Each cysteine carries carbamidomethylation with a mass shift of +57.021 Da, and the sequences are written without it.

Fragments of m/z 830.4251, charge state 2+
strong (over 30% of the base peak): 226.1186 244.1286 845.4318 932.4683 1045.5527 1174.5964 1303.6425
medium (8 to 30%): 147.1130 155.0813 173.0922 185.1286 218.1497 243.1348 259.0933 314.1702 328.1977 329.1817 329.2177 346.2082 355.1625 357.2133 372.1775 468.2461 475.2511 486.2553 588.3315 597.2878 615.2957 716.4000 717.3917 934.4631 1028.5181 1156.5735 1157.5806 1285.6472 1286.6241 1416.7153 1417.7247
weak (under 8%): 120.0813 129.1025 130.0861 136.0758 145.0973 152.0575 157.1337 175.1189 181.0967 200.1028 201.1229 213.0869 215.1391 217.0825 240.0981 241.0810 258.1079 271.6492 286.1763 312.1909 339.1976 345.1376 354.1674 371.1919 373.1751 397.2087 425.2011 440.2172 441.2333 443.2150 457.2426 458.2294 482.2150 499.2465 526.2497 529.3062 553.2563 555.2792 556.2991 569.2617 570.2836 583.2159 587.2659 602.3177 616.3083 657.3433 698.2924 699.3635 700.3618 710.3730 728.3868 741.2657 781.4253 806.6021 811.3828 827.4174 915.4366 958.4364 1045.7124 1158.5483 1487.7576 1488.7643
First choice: ATALEELSEQLEQAK - almost certain
Elemental formula: C70H118N18O28; Theoretical neutral mass: 1658.8363 Da; Precursor mass error: -0.4 ppm; Matched intensity: 82%; Backbone bonds with an ion: 13 of 14; Source protein: Myosin-10 (MYH10, P35580); Protein positions: 1202-1216; Organism: Homo sapiens; Residues whose order the peaks leave open: A1-T2
Peaks accounted for:
129.1025: y1-H2O
130.0861: y1-NH3
145.0973: a2
147.1130: y1
155.0813: b2-H2O
157.1337: internal AL-CO
173.0922: b2
185.1286: internal AL
200.1028: internal QA
201.1229: y2-NH3
215.1391: internal LE-CO
217.0825: internal SE
218.1497: y2
226.1186: b3-H2O
240.0981: internal EQ-H2O
241.0810: internal EE-H2O
243.1348: internal LE
244.1286: b3
258.1079: internal EQ
259.0933: internal EE
286.1763: internal TAL
314.1702: internal ALE
328.1977: y3-H2O
329.1817: y3-NH3
329.2177: a4
345.1376: internal SEQ
346.2082: y3
354.1674: internal LEE-H2O
357.2133: b4
371.1919: internal EQL
372.1775: internal LEE
443.2150: internal ALEE
457.2426: y4-H2O
458.2294: y4-NH3
468.2461: b5-H2O
475.2511: y4
486.2553: b5
588.3315: y5
597.2878: b6-H2O
615.2957: b6
699.3635: y6-NH3
710.3730: b7-H2O
716.4000: y6
728.3868: b7
845.4318: y7
915.4366: y8-NH3
932.4683: y8
1028.5181: y9-NH3
1045.5527: y9
1174.5964: y10
1303.6425: y11
1416.7153: y12
1417.7247: y12+i
1487.7576: y13
1488.7643: y13+i

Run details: This one is from Homo sapiens. Sample conditions: run type: fraction series; strain: Hep3B; material: cells; health: hepatocellular carcinoma; method: Q Exactive, data-dependent LC-MS/MS; fraction: fraction 2. Fragmentation was carried out by HCD.